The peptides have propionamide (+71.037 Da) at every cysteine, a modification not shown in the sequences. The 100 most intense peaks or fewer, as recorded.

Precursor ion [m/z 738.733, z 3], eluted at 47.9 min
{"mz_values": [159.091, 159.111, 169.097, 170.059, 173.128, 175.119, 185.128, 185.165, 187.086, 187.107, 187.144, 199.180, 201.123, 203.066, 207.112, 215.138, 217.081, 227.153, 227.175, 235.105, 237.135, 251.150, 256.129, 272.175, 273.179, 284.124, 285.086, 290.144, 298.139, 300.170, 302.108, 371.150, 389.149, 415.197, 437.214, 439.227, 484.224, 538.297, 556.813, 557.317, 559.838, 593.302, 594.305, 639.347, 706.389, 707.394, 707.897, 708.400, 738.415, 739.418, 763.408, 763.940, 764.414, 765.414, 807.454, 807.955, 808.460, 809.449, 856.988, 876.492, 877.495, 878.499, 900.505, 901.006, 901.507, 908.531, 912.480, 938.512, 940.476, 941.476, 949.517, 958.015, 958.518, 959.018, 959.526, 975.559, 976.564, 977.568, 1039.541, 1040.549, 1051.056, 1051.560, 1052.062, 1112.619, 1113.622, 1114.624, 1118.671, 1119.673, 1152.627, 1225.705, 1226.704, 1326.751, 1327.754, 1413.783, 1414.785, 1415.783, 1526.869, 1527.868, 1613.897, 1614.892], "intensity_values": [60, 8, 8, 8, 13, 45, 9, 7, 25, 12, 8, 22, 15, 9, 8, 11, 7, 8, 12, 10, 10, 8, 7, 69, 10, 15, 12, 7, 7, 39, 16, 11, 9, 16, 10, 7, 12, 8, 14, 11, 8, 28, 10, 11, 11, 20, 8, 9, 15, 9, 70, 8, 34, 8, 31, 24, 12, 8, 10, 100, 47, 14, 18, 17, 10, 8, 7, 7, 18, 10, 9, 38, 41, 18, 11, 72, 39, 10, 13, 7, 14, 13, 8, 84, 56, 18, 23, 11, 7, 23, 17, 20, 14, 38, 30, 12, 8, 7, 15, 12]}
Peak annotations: 159.091 Imm-W, 159.111 internal SV-CO, 169.097 internal SV-H2O, 173.128 internal SL-CO, 175.119 y1, 187.107 internal SV, 187.144 internal TL-CO, 201.123 internal SL, 203.066 internal DS, 215.138 internal TL, 237.135 internal HV, 251.150 internal LH, 272.175 a2, 273.179 a2 13C, 290.144 y2, 300.170 b2, 415.197 b3, 437.214 y3, 439.227 internal STLH, 556.813 y10^2+, 557.317 y10^2+ 13C, 593.302 y5, 594.305 y5 13C, 706.389 y6, 707.394 y13^2+, 707.897 y13^2+ 13C, 708.400 y13^2+ 13C2, 763.408 y7, 763.940 y14^2+, 764.414 y7 13C, 765.414 y7 13C2, 807.454 y15^2+, 807.955 y15^2+ 13C, 808.460 y15^2+ 13C2, 856.988 y16^2+, 876.492 y8, 877.495 y8 13C, 878.499 y8 13C2, 900.505 y17^2+, 901.006 y17^2+ 13C, 901.507 y17^2+ 13C2, 958.015 y18^2+, 958.518 y18^2+ 13C, 959.018 y18^2+ 13C2, 959.526 y18^2+ 13C3, 975.559 y9, 976.564 y9 13C, 977.568 y9 13C2, 1051.056 y19^2+, 1051.560 y19^2+ 13C, 1052.062 y19^2+ 13C2, 1112.619 y10, 1113.622 y10 13C, 1114.624 y10 13C2, 1225.705 y11, 1226.704 y11 13C, 1326.751 y12, 1327.754 y12 13C, 1413.783 y13, 1414.785 y13 13C, 1415.783 y13 13C2, 1526.869 y14, 1527.868 y14 13C, 1613.897 y15, 1614.892 y15 13C
Call: IWDSVSLSTLHVLGLGVFDR - 99%
Theoretical neutral mass: 2213.1845 Da
Matched intensity: 80%
Cleavages seen: 18 of 19
Protein: Echinoderm microtubule-associated protein-like 2 (EML2, O95834)
Location: 141-160
Stretches of unproven order: G16-V17

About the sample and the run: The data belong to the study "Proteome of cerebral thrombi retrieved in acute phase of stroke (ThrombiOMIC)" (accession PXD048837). This one is from Homo sapiens. Sample details: material: cerebral thrombus; clinical group: acute ischemic stroke with large vessel occlusion; treatment: mechanical thrombectomy; extract: gel portion 130-40 kDa, in-gel tryptic digest. The protein sample was treated with trypsin for digestion. Acquired on Q Exactive with HCD.